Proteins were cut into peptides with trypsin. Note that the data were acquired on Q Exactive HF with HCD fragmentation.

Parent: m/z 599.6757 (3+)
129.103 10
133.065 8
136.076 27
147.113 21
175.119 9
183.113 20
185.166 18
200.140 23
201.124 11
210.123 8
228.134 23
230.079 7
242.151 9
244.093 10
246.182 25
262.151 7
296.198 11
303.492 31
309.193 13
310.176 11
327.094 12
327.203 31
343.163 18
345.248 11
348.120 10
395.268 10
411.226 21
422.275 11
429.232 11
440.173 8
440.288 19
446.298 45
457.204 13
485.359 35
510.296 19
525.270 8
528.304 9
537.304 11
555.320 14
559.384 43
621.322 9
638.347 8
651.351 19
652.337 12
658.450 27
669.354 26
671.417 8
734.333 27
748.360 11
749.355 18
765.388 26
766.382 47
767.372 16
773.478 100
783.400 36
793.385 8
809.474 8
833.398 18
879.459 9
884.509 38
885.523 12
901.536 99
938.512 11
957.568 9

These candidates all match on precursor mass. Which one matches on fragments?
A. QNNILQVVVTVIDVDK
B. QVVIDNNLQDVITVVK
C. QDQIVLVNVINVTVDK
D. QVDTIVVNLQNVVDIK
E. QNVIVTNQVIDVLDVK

B, namely QVVIDNNLQDVITVVK.

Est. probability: 99%
Peak assignments:
mz,ion
147.113,y1+
246.182,y2+
345.248,y3+
446.298,y4+
559.384,y5+
658.450,y6+
773.478,y7+
901.536,y8+
228.134,b2+
327.203,b3+
440.288,b4+
555.320,b5+
669.354,b6+
783.400,b7+
129.103,y1-H2O+
884.509,y8-NH3+
210.123,b2-H2O+
309.193,b3-H2O+
310.176,b3-NH3+
422.275,b4-H2O+
537.304,b5-H2O+
651.351,b6-H2O+
652.337,b6-NH3+
765.388,b7-H2O+
766.382,b7-NH3+
879.459,b8-NH3+
200.140,a2+
183.113,internal TV-H2O
201.124,internal TV
230.079,internal DN
242.151,internal LQ
244.093,internal QD
343.163,internal IDN
429.232,internal DVIT
457.204,internal IDNN